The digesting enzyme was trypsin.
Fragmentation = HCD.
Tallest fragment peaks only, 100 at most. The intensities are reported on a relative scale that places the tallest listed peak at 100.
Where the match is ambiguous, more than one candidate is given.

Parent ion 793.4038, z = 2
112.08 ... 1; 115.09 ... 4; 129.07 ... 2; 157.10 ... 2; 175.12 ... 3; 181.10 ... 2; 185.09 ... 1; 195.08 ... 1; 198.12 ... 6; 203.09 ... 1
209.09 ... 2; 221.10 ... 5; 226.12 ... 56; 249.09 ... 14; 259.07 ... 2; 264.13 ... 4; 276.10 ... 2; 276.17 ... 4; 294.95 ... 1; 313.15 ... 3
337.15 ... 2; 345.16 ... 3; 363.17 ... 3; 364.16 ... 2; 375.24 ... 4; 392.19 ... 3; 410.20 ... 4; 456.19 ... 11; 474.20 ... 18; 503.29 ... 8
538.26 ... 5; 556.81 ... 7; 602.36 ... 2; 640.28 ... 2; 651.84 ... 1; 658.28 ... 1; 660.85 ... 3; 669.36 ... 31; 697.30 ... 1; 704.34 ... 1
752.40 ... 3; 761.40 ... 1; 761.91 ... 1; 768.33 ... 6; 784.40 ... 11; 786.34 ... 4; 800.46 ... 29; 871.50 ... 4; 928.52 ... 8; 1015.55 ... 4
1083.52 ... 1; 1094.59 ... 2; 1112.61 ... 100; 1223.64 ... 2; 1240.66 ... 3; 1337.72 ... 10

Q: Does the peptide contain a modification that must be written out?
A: Yes (oxidation on M1).

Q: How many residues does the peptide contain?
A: Length: 15 residues.

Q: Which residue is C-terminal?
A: Residue: arginine (R).

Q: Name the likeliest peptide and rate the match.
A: M[Oxidation]TPQPSGAPTVQVTR (prob. 0.99)

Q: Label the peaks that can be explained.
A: 129.07 [int. GA] | 175.12 [y1] | 185.09 [b2-CH4SO] | 198.12 [int. PQ-CO] | 221.10 [a2] | 226.12 [int. PQ] | 249.09 [b2] | 276.17 [y2] | 313.15 [int. QPS] | 375.24 [y3] | 410.20 [b4-CH4SO] | 456.19 [b4-H2O] | 474.20 [b4] | 503.29 [y4] | 538.26 [int. PQPSGA] | 556.81 [y11 2+] | 602.36 [y5] | 658.28 [b6] | 660.85 [y13-NH3 2+] | 669.36 [y13 2+] | 697.30 [b7-H2O] | 761.40 [p-CH4SO 2+] | 761.91 [p-CH4SO 2+ isotope] | 768.33 [b8-H2O] | 784.40 [p-H2O 2+] | 786.34 [b8] | 800.46 [y7] | 871.50 [y8] | 928.52 [y9] | 1015.55 [y10] | 1083.52 [b11] | 1094.59 [y11-H2O] | 1112.61 [y11] | 1223.64 [y12-NH3] | 1240.66 [y12] | 1337.72 [y13]